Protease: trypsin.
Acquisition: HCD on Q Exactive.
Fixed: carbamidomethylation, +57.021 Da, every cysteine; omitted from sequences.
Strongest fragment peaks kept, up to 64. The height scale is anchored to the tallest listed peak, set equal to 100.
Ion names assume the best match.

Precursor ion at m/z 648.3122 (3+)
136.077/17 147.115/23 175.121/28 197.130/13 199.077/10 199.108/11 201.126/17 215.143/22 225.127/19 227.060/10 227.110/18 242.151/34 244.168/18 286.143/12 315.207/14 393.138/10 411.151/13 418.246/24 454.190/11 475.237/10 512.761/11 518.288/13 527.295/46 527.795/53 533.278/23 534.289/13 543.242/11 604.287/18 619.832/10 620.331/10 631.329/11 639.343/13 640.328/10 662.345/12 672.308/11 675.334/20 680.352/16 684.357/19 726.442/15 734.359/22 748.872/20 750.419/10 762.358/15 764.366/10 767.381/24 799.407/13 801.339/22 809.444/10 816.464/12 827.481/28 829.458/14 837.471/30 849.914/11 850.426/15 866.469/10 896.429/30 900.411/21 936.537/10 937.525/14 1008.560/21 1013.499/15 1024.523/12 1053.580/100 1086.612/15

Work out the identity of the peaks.
y1 +R: 175.121
y4 +GSV: 418.246
y5 +D: 533.278
y6 +F: 680.352
y7 +S: 767.381
y8 +E: 896.429
y9 +K: 1024.523
y9^2: 512.761
y11^2 +TL: 619.832
y12^2 +E: 684.357
y13^2 +E: 748.872
y14^2 +T: 799.407
y15^2 +T: 849.914
y6-18: 662.345
y12-18^2: 675.334
y11^2 isotope: 620.331

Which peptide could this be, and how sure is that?
EDTTEETLKESFDGSVR
P(correct): 99%

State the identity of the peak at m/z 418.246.
m/z: 418.246 | Ion: y4 | Description: the last 4 residues (GSVR), charge 1+

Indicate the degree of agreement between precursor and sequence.
Since the calculated m/z is 648.3007, the error works out to +17.7 ppm.

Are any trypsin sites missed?
Count: 1. Location: after K9.

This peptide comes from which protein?
Nucleolin (NCL, P19338), residues 581 to 597.